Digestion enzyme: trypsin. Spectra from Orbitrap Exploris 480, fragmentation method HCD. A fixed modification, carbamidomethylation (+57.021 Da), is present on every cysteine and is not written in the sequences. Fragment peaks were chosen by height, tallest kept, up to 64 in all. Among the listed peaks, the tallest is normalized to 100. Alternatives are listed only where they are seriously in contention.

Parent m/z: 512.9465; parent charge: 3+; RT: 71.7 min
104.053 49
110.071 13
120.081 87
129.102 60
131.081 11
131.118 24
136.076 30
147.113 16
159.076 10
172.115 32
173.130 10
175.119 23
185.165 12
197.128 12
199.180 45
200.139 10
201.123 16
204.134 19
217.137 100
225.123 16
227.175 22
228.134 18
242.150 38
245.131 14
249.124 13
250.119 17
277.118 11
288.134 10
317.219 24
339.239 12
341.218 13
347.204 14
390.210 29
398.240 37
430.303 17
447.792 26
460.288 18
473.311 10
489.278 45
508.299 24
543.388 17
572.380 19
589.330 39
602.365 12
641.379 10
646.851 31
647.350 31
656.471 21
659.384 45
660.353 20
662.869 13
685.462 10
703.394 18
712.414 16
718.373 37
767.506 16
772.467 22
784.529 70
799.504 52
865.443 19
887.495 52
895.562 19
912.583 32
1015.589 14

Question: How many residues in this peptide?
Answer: It has 13 residues.

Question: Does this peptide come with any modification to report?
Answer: No modifications to list.

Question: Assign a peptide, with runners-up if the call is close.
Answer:
1) MINYKDLGLVNTR: 0.99

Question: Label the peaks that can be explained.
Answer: y1+ = 175.119 | y3+ = 390.210 | y4+ = 489.278 | y5+ = 602.365 | y6+ = 659.384 | y7+ = 772.467 | y8+ = 887.495 | y9+ = 1015.589 | y9++ = 508.299 | y11++ = 646.851 | y12++ = 703.394 | b2+ = 245.131 | y6-H2O+ = 641.379 | a2+ = 217.137 | immonium M = 104.053 | immonium Y = 136.076 | y11++ isotope = 647.350
Probably mixed in: ILNIVVVQK (2+, m/z 513.34): y1+ = 147.113 | b2+ = 227.175 | b3+ = 341.218 | y4+ = 473.311 | y5+ = 572.380 | y6+ = 685.462 | y7+ = 799.504 | y8+ = 912.583